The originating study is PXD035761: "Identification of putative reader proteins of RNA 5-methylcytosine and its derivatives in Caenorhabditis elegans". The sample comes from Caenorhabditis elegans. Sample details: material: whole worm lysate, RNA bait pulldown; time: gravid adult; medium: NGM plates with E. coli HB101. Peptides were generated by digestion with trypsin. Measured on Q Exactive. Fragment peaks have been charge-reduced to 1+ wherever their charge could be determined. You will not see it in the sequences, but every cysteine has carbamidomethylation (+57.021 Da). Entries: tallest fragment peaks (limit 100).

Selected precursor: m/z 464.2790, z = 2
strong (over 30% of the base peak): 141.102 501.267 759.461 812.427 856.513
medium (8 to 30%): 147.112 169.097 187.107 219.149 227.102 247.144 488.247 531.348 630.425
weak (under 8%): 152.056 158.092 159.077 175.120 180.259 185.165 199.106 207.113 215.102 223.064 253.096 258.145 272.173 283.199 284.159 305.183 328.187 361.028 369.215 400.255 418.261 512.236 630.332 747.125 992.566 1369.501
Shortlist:
#1 APEVILGTK (0.99)
Theoretical neutral mass: 926.5437 Da
Share of listed intensity explained: 50%
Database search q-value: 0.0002
From protein: Dual specificity tyrosine-phosphorylation-regulated kinase mbk-2 (mbk-2, Q9XTF3)
Location: 629-637
Neutral mass: 926.543 Da
Residues whose order the peaks leave open: G7-T8
Peak identities:
* 147.112 = y1
* 305.183 = y3
* 418.261 = y4
* 531.348 = y5
* 630.425 = y6
* 759.461 = y7
* 856.513 = y8
* 169.097 = b2
* 400.255 = y4-H2O
* 141.102 = a2
* 159.077 = internal GT
* 199.106 = internal PE-CO
* 227.102 = internal PE